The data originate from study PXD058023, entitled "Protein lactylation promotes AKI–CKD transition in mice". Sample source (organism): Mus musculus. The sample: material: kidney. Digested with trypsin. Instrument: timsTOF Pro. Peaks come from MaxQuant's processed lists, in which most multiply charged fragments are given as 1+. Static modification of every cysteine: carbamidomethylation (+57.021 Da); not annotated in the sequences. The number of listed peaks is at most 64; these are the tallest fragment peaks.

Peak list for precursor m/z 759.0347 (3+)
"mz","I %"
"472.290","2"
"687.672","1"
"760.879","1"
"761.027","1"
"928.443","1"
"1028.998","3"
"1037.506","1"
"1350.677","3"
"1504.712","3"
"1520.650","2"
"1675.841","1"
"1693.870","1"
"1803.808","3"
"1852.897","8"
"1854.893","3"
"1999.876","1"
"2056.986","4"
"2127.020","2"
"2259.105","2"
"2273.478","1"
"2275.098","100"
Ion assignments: 2275.098 p, 1852.897 y16, 2056.986 y18, 1803.808 b16, 1350.677 y13, 1028.998 y18++, 472.290 y4, 1037.506 y10, 1675.841 y15-NH3
Proposed peptides:
1. FAGFCQK(hib)IAEGAHQGDPLSR (0.40)
Precursor neutral mass: 2274.082 Da